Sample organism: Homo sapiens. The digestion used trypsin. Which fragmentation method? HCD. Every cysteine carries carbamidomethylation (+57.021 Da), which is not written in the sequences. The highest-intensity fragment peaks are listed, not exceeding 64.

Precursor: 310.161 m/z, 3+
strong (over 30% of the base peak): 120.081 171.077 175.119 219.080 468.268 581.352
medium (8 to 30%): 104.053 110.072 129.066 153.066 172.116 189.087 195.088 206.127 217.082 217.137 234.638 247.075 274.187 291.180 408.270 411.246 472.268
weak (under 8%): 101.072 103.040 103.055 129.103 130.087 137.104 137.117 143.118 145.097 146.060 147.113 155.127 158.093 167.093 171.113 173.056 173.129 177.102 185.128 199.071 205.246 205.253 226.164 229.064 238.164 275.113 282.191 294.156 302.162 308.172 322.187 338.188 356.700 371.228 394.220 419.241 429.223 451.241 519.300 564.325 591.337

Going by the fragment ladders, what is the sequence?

The uncharged mass of the precursor at m/z 310.161 (3+) is 927.461 Da.

Here is the y series, read from the C-terminus and starting from water plus a proton (19.018):
y1 175.119: +156.101 = R
y2 274.187: +99.068 = V
y3 411.246: +137.059 = H
y4 468.268: +57.022 = G
y5 581.352: +113.084 = L/I
From the final y ion to the full peptide (MH+): 347.12 = a stretch that the mass alone does not identify

Together the steps give [gap 347.12]LGHVR, with each open stretch written as its mass. Leu and Ile weigh the same, so both are written L.

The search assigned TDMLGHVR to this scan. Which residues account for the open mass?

347.12: TDM, 347.115 by calculation
Its calculated mass is 927.460 Da, and the precursor gives 927.461.

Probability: 0.99
Labelled peaks:
m/z 175.119: y1
m/z 274.187: y2
m/z 411.246: y3
m/z 206.127: y3 2+
m/z 468.268: y4
m/z 234.638: y4 2+
m/z 581.352: y5
m/z 291.180: y5 2+
m/z 356.700: y6 2+
m/z 217.082: b2
m/z 158.093: y1-NH3
m/z 394.220: y3-NH3
m/z 451.241: y4-NH3
m/z 564.325: y5-NH3
m/z 199.071: b2-H2O
m/z 189.087: a2
m/z 143.118: internal LG-CO
m/z 167.093: internal GH-CO
m/z 171.113: internal LG
m/z 195.088: internal GH
m/z 219.080: internal DM-CO
m/z 247.075: internal DM
m/z 294.156: internal GHV
m/z 308.172: internal LGH
m/z 104.053: M immonium
m/z 110.072: H immonium